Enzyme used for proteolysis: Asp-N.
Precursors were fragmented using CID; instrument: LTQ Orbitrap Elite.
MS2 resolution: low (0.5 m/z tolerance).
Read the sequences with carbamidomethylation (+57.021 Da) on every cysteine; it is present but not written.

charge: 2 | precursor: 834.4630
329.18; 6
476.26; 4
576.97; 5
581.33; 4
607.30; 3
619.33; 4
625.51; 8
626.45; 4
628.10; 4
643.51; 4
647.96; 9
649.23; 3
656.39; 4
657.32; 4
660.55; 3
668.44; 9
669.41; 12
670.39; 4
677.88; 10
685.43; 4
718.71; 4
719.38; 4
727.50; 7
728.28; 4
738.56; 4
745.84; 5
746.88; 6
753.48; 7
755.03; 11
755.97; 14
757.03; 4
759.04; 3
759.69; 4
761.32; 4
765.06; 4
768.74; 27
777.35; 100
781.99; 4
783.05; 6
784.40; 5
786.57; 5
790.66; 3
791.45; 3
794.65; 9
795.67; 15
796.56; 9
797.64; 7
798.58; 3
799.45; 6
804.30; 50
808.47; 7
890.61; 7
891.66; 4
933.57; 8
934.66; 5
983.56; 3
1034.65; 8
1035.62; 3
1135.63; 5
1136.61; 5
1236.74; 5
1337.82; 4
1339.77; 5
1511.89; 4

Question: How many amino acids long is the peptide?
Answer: 15 residues in total.

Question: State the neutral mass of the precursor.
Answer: The calculation (m/z − 1.00728) × 2 returns 1666.911 Da.

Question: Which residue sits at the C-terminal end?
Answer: R, that is, arginine.

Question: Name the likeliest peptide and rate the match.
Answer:
* DVVTTTTHKSLRGPR (0.99)

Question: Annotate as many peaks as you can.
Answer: 329.18 y3; 576.97 y10^2; 581.33 y5-NH3; 668.44 y6-NH3; 677.88 y12^2; 685.43 y6; 727.50 y13^2; 777.35 y14^2; 795.67 y7-H2O; 796.56 y7-H2O+i; 933.57 y8-NH3; 934.66 y8-NH3+i; 983.56 b9; 1034.65 y9-NH3; 1035.62 y9-NH3+i; 1135.63 y10-NH3; 1136.61 y10-NH3+i; 1236.74 y11-NH3; 1337.82 y12-NH3; 1339.77 b12

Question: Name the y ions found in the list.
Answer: y3, y6, y10, y12, y13 and y14.

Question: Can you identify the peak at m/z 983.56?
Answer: That peak, m/z 983.56, is b9: the first 9 residues (DVVTTTTHK), charge 1+.

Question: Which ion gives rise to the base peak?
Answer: The peak at m/z 777.35 belongs to y14^2, i.e. the last 14 residues (VVTTTTHKSLRGPR), charge 2+.